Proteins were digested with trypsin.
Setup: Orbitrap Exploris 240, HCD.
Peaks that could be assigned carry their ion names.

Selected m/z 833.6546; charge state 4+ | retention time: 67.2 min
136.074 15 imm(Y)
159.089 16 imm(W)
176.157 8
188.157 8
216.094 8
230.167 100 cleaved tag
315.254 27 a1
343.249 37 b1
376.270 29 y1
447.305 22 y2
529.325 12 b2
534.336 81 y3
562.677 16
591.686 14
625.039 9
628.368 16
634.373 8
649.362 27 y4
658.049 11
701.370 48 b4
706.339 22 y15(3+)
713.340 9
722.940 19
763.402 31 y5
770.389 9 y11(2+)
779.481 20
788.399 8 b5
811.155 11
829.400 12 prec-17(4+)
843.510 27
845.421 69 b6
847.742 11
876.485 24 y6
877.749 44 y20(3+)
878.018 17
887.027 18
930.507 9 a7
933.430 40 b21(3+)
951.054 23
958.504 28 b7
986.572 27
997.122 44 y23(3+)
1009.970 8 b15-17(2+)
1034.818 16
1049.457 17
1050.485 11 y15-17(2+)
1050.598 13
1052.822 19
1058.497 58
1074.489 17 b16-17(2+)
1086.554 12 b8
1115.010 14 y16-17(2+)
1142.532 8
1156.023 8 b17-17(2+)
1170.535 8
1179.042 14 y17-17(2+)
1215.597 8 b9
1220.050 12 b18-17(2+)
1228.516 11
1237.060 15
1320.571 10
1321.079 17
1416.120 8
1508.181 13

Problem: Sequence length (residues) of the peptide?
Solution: Number of residues: 24.

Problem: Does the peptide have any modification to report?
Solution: Yes. To report: a TMT 6/10/11-plex tag on the N-terminus, carbamidomethylation on C10 and a TMT 6/10/11-plex tag on K24.

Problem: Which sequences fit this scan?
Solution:
1. [TMT6plex]-LWGDSGIQEC[Carbamidomethyl]FNRSREYQLNDSAK[TMT6plex] (prob. 0.99)

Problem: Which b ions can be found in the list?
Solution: b1, b2, b4, b5, b6, b7, b8, b9 and b21.

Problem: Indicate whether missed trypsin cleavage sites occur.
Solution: 2: after R13 and R15.

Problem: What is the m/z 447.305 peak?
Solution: The ion at m/z 447.305 is y2, corresponding to the last 2 residues (AK), charge 1+.